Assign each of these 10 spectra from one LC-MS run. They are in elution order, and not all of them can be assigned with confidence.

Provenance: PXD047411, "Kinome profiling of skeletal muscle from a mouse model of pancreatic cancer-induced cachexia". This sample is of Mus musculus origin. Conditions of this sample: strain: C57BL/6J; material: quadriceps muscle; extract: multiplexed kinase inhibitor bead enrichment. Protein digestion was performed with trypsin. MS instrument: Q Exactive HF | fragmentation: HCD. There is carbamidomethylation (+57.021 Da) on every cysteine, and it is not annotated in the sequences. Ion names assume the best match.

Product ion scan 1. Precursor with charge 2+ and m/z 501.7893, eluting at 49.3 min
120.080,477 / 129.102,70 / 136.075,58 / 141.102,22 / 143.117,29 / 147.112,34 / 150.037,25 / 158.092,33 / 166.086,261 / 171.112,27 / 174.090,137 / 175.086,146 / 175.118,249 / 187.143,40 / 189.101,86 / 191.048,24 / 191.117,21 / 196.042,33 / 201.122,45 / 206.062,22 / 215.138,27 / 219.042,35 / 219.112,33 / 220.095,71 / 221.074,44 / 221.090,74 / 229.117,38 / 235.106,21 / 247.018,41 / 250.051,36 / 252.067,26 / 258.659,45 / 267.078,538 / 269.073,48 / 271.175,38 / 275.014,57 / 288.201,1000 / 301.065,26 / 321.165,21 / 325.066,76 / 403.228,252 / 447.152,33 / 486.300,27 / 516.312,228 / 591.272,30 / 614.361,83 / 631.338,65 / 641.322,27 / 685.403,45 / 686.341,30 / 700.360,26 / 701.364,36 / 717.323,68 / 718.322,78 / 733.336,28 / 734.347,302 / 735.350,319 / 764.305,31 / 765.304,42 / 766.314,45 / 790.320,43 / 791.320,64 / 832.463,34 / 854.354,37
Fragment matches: 175.118 is y1 +R, 486.300 is y4 +PIT, 614.361 is y6 +GA, 685.403 is y7 +A, 832.463 is y8 +F, 171.112 is b2 +VA, 158.092 is y1-17, 143.117 is a2, 120.080 is imm F
Peptide: VAFAGAPITR
How sure: medium, 65%

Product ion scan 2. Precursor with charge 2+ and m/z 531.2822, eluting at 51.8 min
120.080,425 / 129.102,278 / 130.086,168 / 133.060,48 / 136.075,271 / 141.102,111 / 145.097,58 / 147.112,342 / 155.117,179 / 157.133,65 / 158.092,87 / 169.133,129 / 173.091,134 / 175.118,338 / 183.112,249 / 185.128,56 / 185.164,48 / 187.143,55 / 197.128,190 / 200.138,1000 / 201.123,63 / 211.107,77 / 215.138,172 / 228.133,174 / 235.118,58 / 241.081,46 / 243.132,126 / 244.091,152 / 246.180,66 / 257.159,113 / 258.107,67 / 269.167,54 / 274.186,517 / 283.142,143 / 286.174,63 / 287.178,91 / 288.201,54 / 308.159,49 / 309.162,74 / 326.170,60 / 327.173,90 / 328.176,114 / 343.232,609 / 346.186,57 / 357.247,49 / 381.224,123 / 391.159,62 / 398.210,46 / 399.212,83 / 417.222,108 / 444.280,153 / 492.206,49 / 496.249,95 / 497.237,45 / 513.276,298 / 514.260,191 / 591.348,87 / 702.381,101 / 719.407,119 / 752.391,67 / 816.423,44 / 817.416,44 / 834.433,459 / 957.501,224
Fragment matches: 147.112 is y1 +K, 246.180 is y2 +V, 343.232 is y3 +P, 444.280 is y4 +T, 591.348 is y5 +F, 719.407 is y6 +Q, 834.433 is y7 +D, 228.133 is b2 +NL, 129.102 is y1-18, 130.086 is y1-17, 702.381 is y6-17, 816.423 is y7-18, 211.107 is b2-17, 200.138 is a2, 169.133 is int PV-28, 197.128 is int PV, 244.091 is int DQ, 391.159 is int DQF, 492.206 is int DQFT, 120.080 is imm F
Peptide: NLDQFTPVK
How sure: high, 99%

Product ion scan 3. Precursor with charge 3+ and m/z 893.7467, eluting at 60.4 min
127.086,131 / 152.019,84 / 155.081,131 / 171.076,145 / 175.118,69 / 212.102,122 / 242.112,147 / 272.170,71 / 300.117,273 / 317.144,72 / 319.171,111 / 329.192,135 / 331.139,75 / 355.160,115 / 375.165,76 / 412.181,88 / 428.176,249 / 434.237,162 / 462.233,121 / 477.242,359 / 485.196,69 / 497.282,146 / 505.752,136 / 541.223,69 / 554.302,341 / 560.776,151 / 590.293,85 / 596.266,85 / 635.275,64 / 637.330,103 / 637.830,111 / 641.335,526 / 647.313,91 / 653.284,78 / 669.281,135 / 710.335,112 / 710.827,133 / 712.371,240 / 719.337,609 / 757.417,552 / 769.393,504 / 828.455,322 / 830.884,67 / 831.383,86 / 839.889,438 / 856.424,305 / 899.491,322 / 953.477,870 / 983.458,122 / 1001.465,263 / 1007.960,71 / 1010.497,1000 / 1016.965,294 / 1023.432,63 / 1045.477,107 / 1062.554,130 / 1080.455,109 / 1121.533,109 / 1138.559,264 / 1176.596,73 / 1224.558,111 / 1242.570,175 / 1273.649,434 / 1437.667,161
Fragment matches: 175.118 is y1 +R, 272.170 is y2 +P, 329.192 is y3 +G, 497.282 is y5 +PA, 554.302 is y6 +G, 641.335 is y7 +S, 712.371 is y8 +A, 769.393 is y9 +G, 856.424 is y10 +S, 953.477 is y11 +P, 477.242 is y11^2+, 1010.497 is y12 +G, 505.752 is y12^2+, 1138.559 is y13 +Q, 1437.667 is y16 +P[+15.9949]GE, 719.337 is y16^2+, 839.889 is y19^2+ +PGS, 1016.965 is y23^2+, 1045.477 is y24^2+ +G, 462.233 is b5, 590.293 is b6 +Q, 647.313 is b7 +G, 1001.465 is b11, 1242.570 is b14 +PGS, 1121.533 is y13-17, 560.776 is y13-18^2+, 710.335 is y16-18^2+, 710.827 is y16-17^2+, 830.884 is y19-18^2+, 831.383 is y19-17^2+, 1007.960 is y23-18^2+, 331.139 is b4-18, 983.458 is b11-18, 1224.558 is b14-18, 434.237 is a5, 127.086 is int GP-28, 155.081 is int GP, 171.076 is int P[+15.9949]G, 242.112 is int GSP, 300.117 is int P[+15.9949]GE, 355.160 is int PP[+15.9949]GS, 412.181 is int EQGP, 428.176 is int P[+15.9949]GEQ, 485.196 is int P[+15.9949]GEQG, 541.223 is int PGSP[+15.9949]GE
Peptide: GFSGLQGPP[+15.9949]GSPGSP[+15.9949]GEQGPSGASGPAGPR
How sure: medium, 65%

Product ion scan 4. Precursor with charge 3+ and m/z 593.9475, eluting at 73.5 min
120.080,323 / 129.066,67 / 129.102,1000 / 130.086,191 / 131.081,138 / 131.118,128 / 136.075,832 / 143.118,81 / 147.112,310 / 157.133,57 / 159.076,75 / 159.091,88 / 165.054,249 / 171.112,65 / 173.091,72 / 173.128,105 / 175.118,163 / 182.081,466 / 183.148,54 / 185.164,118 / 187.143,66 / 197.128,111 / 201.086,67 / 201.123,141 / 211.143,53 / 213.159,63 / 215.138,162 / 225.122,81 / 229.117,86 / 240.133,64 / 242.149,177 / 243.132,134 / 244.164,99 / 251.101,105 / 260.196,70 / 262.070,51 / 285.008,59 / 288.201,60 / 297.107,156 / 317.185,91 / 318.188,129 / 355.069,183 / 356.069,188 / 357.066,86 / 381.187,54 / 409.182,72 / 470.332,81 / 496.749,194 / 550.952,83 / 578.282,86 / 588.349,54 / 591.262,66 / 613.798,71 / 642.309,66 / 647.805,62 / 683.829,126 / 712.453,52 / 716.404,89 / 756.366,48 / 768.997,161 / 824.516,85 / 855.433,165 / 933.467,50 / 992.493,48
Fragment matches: 182.081 is y1 +Y, 297.107 is y2 +D, 201.086 is b2 +AE, 409.182 is b4 +AH, 756.366 is b7 +FSL, 855.433 is b8 +V, 992.493 is b9 +H, 496.749 is b9^2+, 578.282 is b10^2+ +Y, 613.798 is b11^2+ +A, 642.309 is b12^2+ +G, 683.829 is b13-18^2+, 173.091 is a2, 381.187 is a4, 120.080 is imm F, 136.075 is imm Y
Peptide: AEAHFSLVHYAGTVDY
How sure: high, 99%

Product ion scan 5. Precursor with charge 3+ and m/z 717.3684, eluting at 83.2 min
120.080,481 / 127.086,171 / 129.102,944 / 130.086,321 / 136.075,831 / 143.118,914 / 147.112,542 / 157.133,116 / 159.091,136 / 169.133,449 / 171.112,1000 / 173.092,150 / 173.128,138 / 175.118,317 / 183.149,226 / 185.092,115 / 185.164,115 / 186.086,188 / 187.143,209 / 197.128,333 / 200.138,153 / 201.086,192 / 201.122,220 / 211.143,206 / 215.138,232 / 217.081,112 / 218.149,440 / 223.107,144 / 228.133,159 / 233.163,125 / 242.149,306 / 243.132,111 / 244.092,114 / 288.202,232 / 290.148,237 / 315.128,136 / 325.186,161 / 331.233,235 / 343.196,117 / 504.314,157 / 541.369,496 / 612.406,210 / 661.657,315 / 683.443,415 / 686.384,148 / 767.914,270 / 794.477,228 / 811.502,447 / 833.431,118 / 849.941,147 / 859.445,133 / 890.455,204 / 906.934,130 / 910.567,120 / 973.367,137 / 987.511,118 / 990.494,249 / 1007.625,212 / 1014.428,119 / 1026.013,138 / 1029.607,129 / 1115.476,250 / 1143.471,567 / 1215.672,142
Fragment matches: 147.112 is y1 +K, 218.149 is y2 +A, 331.233 is y3 +I, 541.369 is y5 +PI, 612.406 is y6 +A, 683.443 is y7 +A, 811.502 is y8 +Q, 910.567 is y9 +V, 1007.625 is y10 +P, 504.314 is y10^2+, 1215.672 is y12 +GE[+21.9819], 686.384 is y14^2+ +GV, 767.914 is y15^2+ +Y, 833.431 is y16^2+ +M, 890.455 is y17^2+ +N, 990.494 is y19^2+ +AE, 1026.013 is y20^2+ +A, 171.112 is b2 +VA, 242.149 is b3 +A, 1143.471 is b11, 129.102 is y1-18, 130.086 is y1-17, 200.138 is y2-18, 201.122 is y2-17, 794.477 is y8-17, 143.118 is a2, 1115.476 is a11, 169.133 is int PV-28, 173.092 is int AE-28, 183.149 is int PI-28, 197.128 is int PV, 201.086 is int AE, 211.143 is int PI, 228.133 is int VQ, 244.092 is int EN, 315.128 is int AEN, 325.186 is int PVQ, 136.075 is imm Y
Peptide: VAAENMYGVGEPVQAAPIIAK with a sodium ion in place of a proton (+21.982 Da) (unlocalised)
How sure: fairly high, 90%

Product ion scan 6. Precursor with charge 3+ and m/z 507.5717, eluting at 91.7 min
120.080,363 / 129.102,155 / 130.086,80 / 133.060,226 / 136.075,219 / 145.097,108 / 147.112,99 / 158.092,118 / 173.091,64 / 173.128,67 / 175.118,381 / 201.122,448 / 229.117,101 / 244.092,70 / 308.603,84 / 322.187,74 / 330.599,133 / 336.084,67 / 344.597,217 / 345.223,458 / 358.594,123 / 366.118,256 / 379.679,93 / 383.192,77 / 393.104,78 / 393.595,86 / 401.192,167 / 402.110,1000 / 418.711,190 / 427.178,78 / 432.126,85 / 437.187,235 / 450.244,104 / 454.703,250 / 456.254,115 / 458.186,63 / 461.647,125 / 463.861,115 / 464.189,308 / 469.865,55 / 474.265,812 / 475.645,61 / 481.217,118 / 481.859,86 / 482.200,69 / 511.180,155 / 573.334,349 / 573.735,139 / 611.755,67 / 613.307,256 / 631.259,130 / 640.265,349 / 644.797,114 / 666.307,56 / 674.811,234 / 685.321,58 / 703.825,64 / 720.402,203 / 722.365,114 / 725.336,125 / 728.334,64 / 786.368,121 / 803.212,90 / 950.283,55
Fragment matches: 175.118 is y1 +R, 322.187 is y2 +F, 450.244 is y3 +Q, 613.307 is y4 +Y, 728.334 is y5 +D, 674.811 is y11^2+, 725.336 is y12^2+ +T, 173.091 is b2 +AT, 158.092 is y1-17, 145.097 is a2, 120.080 is imm F, 136.075 is imm Y
Peptide: ATGLIEGLDYQFR with a calcium ion in place of two protons (+37.947 Da); the site is not settled
How sure: fairly high, 90%

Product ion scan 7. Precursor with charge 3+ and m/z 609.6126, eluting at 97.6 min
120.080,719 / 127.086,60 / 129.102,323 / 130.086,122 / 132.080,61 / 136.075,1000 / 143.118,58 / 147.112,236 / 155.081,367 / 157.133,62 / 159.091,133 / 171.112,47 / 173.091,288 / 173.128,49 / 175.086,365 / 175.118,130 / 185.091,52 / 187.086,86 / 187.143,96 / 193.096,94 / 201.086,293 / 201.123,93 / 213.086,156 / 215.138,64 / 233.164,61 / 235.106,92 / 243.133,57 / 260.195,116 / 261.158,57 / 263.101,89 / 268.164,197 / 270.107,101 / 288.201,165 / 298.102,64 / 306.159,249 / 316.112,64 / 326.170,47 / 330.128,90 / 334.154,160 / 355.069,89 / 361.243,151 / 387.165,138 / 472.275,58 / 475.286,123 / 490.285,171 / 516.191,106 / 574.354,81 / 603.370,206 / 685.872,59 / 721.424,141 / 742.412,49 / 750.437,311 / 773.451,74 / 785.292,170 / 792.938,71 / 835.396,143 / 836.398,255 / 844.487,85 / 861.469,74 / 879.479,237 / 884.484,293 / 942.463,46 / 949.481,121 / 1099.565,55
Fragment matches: 147.112 is y1 +K, 260.195 is y2 +L, 361.243 is y3 +T, 490.285 is y4 +E, 603.370 is y5 +L, 750.437 is y6 +F, 879.479 is y7 +E, 1099.565 is y9 +GY, 201.086 is b2 +AE, 330.128 is b3 +E, 516.191 is b5 +AD, 785.292 is b8 +PDG, 129.102 is y1-18, 130.086 is y1-17, 472.275 is y4-18, 861.469 is y7-18, 173.091 is a2, 185.091 is int DP-28, 187.143 is int TL-28, 213.086 is int DP, 215.138 is int TL, 233.164 is int FL-28, 243.133 is int LE, 261.158 is int FL, 270.107 is int PDG, 298.102 is int EAD-18, 316.112 is int EAD, 120.080 is imm F, 136.075 is imm Y
Peptide: AEEADPDGYEFLETLK
How sure: high, 99%

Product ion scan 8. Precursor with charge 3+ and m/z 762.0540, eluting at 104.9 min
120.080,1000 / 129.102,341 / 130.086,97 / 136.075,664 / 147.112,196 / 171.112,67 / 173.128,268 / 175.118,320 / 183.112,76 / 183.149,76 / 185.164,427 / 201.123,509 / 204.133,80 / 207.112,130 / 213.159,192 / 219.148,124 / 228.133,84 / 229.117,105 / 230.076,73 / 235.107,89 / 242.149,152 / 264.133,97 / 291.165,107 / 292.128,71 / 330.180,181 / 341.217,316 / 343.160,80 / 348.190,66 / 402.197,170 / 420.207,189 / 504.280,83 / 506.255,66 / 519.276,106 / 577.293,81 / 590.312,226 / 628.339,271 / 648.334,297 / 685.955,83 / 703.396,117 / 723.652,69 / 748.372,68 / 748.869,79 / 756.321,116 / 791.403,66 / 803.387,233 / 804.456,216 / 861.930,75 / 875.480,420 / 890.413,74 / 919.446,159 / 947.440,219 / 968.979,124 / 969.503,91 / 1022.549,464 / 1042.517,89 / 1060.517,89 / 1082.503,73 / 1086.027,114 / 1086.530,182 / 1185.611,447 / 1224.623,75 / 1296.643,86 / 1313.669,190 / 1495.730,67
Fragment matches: no assignments
Peptide: unidentified

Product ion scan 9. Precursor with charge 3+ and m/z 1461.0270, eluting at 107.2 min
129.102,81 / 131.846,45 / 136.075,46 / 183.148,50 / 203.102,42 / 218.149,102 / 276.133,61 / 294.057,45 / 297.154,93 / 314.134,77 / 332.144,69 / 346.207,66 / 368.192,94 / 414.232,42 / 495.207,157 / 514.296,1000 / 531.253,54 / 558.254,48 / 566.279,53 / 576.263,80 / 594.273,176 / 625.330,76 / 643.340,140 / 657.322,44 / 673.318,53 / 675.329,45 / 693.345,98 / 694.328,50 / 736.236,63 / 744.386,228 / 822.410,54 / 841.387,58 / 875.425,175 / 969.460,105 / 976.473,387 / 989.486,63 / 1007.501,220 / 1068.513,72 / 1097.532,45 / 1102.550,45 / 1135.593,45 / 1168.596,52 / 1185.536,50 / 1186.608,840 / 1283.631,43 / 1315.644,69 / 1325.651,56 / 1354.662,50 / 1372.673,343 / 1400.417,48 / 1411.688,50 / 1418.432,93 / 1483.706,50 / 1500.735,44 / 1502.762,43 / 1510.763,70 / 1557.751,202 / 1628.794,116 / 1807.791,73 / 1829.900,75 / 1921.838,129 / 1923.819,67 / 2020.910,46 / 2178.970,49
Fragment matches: 218.149 is y2 +AK, 346.207 is y3 +Q, 514.296 is y5 +PA, 643.340 is y6 +E, 744.386 is y7 +T, 875.425 is y8 +M, 976.473 is y9 +T, 1186.608 is y11 +PI, 1315.644 is y12 +E, 1372.673 is y13 +G, 1500.735 is y14 +Q, 1557.751 is y15 +G, 1628.794 is y16 +A, 203.102 is b2 +TT, 332.144 is b3 +E, 495.207 is b4 +Y, 594.273 is b5 +V, 693.345 is b6 +V, 1007.501 is b9 +SNL, 1135.593 is b10 +K, 129.102 is y1-18, 625.330 is y6-18, 1168.596 is y11-18, 1354.662 is y13-18, 1483.706 is y14-17, 314.134 is b3-18, 576.263 is b5-18, 675.329 is b6-18, 989.486 is b9-18, 566.279 is a5, 276.133 is int FQ, 297.154 is int PAQ, 368.192 is int PAQA, 414.232 is int VSNL, 673.318 is int PITMTE, 136.075 is imm Y
Peptide: TTEYVVSNLKP[+15.9949]GVNYYFQVSAVNCAGQGEPITMTEPAQAK as its M+3 isotope
How sure: high, 99%

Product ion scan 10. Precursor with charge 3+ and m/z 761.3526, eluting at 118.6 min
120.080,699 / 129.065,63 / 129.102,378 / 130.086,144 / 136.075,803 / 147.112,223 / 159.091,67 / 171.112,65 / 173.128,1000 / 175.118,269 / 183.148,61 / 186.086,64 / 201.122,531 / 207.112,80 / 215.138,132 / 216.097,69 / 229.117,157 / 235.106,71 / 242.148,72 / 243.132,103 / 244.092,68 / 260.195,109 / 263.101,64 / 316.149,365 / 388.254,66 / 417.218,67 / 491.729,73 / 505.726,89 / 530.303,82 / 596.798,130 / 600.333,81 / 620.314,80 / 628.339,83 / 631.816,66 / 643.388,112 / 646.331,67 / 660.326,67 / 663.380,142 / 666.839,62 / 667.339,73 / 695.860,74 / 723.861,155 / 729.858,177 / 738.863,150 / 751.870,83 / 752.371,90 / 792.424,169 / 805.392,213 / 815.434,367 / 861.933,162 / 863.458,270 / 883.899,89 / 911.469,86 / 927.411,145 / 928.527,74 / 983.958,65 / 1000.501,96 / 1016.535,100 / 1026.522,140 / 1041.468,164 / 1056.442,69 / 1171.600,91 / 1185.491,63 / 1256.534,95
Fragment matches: 147.112 is y1 +K, 260.195 is y2 +L, 388.254 is y3 +Q, 663.380 is y5 +FQ, 792.424 is y6 +E, 863.458 is y7 +A, 1026.522 is y8 +Y, 883.899 is y15^2+, 927.411 is y16^2+ +S, 983.958 is y17^2+ +L, 1041.468 is y18^2+ +D, 201.122 is b2 +SL, 316.149 is b3 +D, 1185.491 is b11, 1256.534 is b12 +A, 129.102 is y1-18, 130.086 is y1-17, 173.128 is a2, 186.086 is int GQ, 207.112 is int AY-28, 229.117 is int LD, 235.106 is int AY, 242.148 is int QL, 120.080 is imm F, 136.075 is imm Y
Peptide: SLDLSGQAFDEAYAEFQQLK + a sodium ion in place of a proton (+21.982 Da) (site open)
How sure: fairly high, 90%